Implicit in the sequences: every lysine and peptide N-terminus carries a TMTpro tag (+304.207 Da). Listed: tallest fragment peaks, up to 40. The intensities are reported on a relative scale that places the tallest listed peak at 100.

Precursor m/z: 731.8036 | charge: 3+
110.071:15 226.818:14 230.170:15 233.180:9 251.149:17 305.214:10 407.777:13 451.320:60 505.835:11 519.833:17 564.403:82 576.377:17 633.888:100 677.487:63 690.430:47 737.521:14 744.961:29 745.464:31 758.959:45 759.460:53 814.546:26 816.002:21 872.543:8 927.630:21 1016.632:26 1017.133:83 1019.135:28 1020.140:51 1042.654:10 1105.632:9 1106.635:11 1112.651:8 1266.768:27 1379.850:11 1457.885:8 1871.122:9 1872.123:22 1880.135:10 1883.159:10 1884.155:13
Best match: KGPFIDLHLLK
Assignment confidence: confident, 99%
Next best: n/a
Mods: only the fixed ones
Molecular formula: C86[13C]21H176N18[15N]6O23
Theoretical neutral mass: 2192.3867 Da
Error: +1.0 ppm
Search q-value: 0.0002
Measured neutral mass: 2192.389 Da
Explained peaks: 110.07 -> Imm-H | 251.15 -> LH internal | 305.21 -> whole tag | 407.78 -> y_4^2+ | 451.32 -> y_1 | 519.83 -> b_4^2+ | 564.40 -> y_2 | 576.38 -> b_5^2+ | 633.89 -> b_6^2+ | 677.49 -> y_3 | 690.43 -> b_7^2+ | 737.52 -> b_1 | 758.96 -> b_8^2+ | 759.46 -> b_8^2+ 13C | 814.55 -> y_4 | 927.63 -> y_5 | 1042.65 -> y_6 | 1266.77 -> b_6 | 1379.85 -> b_7

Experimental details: Enzyme used for proteolysis: trypsin. Note that the instrument was Orbitrap Fusion Lumos.